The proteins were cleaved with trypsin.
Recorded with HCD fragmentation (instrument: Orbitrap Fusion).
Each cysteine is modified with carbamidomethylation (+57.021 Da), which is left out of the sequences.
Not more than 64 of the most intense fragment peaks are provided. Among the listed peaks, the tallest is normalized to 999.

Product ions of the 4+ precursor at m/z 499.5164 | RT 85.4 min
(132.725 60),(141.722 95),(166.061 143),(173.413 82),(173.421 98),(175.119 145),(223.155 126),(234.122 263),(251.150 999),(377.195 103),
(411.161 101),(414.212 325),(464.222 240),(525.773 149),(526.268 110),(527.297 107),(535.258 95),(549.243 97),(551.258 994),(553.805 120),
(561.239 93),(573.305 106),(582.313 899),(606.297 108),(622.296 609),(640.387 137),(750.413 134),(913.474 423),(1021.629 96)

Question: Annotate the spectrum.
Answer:
  175.12 y1
  377.20 y2
  464.22 y3
  551.26 y4
  622.30 y5
  251.15 b2
  414.21 b3
  527.30 b4
  640.39 b5
  553.81 b9²⁺
  582.31 b10²⁺
  573.31 b10-H2O²⁺
  223.16 a2
  411.16 int(HTDG)

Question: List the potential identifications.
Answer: LHYLLLHTDGPLASSW(+15.99)R (prob. 90%)